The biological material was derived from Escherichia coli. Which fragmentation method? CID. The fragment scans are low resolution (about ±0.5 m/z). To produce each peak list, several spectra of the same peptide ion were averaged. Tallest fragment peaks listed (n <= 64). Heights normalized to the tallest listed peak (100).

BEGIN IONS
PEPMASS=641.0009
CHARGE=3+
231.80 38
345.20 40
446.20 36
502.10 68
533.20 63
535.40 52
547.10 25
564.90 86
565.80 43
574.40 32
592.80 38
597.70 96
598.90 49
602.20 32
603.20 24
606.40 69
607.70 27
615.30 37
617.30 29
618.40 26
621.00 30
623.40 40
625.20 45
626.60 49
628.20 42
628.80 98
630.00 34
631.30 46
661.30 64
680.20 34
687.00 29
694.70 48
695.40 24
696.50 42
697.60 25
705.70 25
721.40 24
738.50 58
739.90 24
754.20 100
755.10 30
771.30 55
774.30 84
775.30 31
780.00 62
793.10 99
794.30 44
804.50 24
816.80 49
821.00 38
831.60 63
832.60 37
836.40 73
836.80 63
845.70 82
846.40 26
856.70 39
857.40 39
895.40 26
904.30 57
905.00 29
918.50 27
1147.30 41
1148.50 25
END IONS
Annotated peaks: 345.20 (y3), 446.20 (y4), 533.20 (y5), 661.30 (y6), 774.30 (y7), 831.60 (y8), 918.50 (y9), 564.90 (y11^2+), 680.20 (b6), 502.10 (b9^2+), 574.40 (b11^2+), 694.70 (b13^2+), 738.50 (b14^2+), 845.70 (b16^2+), 775.30 (y7 13C), 832.60 (y8 13C)
Proposed sequence: M(+15.99)M(+15.99)SALNLPLSGIQSTLGR
Posterior probability: 0.99
Modifications: oxidation on M1 and oxidation on M2
Elemental formula: C80H141N23O27S2
Intensity explained: 29%
Cleavages seen: 10 of 17
Protein match: Hydrogenase-1 large chain (hyaB, P0ACD8)
Residues: 434-451